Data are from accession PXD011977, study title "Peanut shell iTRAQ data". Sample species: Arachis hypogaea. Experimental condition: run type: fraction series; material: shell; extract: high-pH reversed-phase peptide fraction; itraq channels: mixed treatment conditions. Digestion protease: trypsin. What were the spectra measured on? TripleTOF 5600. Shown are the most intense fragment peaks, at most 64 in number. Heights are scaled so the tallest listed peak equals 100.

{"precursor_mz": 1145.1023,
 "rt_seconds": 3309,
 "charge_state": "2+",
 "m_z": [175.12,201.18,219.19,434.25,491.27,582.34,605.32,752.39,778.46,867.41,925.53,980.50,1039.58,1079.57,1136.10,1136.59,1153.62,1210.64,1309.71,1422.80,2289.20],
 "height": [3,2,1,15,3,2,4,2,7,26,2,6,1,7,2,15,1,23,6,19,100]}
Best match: [+304.2054]-EGNFDLVGNNFPVFFIR
Estimated probability: 0.99
Modifications: an iTRAQ 8-plex tag on the N-terminus; Molecular formula: C101[13C]7H157N26[15N]O28; Monoisotopic mass: 2288.1897 Da; Intensity explained: 99%; Bonds covered: 13 of 16; Organism: Arachis hypogaea
Fragment ions:
- parent, 2289.20
- b5, 867.41
- y10, 1210.64
- y12, 1422.80
- b1, 434.25
- b8, 1136.59
- y6, 778.46
- b7, 1079.57
- y11, 1309.71
- b6, 980.50
- b3, 605.32
- y1, 175.12
- b2, 491.27
- b4, 752.39
- y7, 925.53
- y4, 582.34
- parent-H2O^2, 1136.10
- y8, 1039.58
- y9, 1153.62